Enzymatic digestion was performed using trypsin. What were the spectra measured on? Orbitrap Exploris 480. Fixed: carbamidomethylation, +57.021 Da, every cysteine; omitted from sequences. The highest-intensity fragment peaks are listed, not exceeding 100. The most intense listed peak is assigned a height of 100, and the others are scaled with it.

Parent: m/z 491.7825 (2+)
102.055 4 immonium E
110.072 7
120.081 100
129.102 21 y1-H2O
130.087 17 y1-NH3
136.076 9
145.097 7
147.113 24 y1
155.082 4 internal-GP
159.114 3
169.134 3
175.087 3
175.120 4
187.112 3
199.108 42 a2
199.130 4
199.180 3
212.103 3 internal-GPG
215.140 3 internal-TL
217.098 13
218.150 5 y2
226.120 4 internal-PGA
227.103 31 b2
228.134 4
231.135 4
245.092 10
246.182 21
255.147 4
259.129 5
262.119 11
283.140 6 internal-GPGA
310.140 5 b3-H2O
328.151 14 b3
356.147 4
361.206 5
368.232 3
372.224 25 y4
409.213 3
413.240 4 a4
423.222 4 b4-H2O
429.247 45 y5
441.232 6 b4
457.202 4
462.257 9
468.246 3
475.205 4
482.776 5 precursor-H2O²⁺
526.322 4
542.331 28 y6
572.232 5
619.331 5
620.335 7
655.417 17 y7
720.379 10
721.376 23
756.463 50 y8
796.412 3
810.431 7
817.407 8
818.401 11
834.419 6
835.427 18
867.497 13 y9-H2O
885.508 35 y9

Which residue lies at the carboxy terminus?
Lysine, i.e. K.

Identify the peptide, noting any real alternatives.
PETLIGPGAK (confidence 99%)

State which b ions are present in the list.
b2, b3 and b4.

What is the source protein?
Cytochrome c oxidase subunit 4, mitochondrial (COX4, P04037), residues 43 to 52.

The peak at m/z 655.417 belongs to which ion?
m/z 655.417 is assigned as y7, that is, the last 7 residues (LIGPGAK), charge 1+.